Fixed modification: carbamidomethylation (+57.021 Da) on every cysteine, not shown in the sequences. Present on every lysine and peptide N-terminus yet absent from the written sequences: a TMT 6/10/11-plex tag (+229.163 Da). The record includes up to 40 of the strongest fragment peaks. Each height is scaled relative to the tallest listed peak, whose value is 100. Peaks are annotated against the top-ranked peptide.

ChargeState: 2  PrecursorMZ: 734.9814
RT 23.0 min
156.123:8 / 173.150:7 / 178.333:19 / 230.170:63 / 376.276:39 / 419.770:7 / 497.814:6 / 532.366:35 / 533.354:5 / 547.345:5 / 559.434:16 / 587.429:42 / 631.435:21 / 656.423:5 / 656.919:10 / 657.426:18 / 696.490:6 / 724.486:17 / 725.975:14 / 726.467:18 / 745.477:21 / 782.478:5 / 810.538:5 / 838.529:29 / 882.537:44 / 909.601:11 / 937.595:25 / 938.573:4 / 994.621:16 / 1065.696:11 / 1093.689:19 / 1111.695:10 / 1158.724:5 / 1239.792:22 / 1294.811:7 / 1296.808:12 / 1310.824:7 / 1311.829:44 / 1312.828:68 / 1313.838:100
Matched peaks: 376.276 is y(1)+ +K; 532.366 is y(3)+ +GV; 631.435 is y(4)+ +V; 745.477 is y(5)+ +N; 882.537 is y(6)+ +H; 587.429 is b(1)+ +K; 724.486 is b(2)+ +H; 838.529 is b(3)+ +N; 937.595 is b(4)+ +V; 994.621 is b(5)+ +G; 497.814 is b(5)++; 1093.689 is b(6)+ +V; 547.345 is b(6)++; 559.434 is a(1)+; 696.490 is a(2)+; 810.538 is a(3)+; 909.601 is a(4)+; 1065.696 is a(6)+; 725.975 is p-H2O++; 726.467 is p-NH3++; 230.170 is intact tag
Top candidate: KHNVGVK (almost certain, 99%)
Mods: only the fixed ones
Formula: C58[13C]12H120N15[15N]3O15
Mass error: -0.8 ppm
Matched intensity: 56%
Backbone bonds with an ion: 6 of 6
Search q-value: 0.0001
Protein match: Isocitrate dehydrogenase [NADP] cytoplasmic (IDH1, O75874)
Protein positions: 66-72
Protein's organism: Homo sapiens

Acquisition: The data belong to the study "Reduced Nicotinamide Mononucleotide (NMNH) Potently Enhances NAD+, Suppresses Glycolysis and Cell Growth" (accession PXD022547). The sample was sourced from Homo sapiens. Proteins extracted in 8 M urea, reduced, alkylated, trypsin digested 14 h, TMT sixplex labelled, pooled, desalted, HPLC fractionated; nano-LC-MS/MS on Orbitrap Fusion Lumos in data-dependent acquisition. The proteins had been digested by trypsin. Note that the data were acquired on Orbitrap Fusion Lumos with HCD fragmentation.